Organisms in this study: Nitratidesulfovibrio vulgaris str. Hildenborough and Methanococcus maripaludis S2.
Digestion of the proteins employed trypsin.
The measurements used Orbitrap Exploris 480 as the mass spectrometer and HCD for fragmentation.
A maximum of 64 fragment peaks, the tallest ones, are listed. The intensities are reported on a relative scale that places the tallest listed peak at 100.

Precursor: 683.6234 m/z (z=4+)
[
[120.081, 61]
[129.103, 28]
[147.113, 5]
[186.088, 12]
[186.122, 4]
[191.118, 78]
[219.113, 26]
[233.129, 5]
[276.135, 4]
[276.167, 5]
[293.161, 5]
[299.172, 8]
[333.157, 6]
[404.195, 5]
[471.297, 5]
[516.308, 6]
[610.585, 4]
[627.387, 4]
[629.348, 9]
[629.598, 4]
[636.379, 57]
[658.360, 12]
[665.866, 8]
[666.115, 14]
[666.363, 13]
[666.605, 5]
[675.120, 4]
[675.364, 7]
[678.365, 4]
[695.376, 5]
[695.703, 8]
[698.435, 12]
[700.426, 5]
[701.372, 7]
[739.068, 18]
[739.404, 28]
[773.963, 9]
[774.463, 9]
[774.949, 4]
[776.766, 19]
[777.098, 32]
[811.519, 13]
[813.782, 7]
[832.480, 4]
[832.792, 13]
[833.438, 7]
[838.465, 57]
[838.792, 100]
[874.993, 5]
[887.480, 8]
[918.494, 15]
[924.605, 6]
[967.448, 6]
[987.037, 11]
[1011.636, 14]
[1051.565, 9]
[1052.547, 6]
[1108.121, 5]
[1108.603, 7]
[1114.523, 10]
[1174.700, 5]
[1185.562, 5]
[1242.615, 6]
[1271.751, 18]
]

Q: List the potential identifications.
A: AFGQLLEHSSDFKPYSLIARPNIK
Reliability: 99%

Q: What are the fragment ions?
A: y1 +K 147.113; y4 +PNI 471.297; y6 +AR 698.435; y7 +I 811.519; y8 +L 924.605; y9 +S 1011.636; y10 +Y 1174.700; y11 +P 1271.751; y11 2+ 636.379; y12 2+ +K 700.426; y13 2+ +F 773.963; y13 3+ 516.308; y15 2+ +SD 874.993; y17 2+ +HS 987.037; y17 3+ 658.360; y18 2+ +E 1051.565; y18 3+ 701.372; y19 3+ +L 739.068; y20 3+ +L 776.766; y22 3+ +GQ 838.465; y23 3+ +F 887.480; y23 4+ 665.866; b2 +AF 219.113; b3 +G 276.135; b4 +Q 404.195; b11 1185.562; y1-H2O 129.103; a2 191.118; internal GQ 186.088; internal GQL 299.172; internal FGQ 333.157; imm F 120.081; y23 4+ M+1 666.115; y23 4+ M+2 666.363; y19 3+ M+1 739.404; y13 2+ M+1 774.463; y20 3+ M+1 777.098; y22 3+ M+1 838.792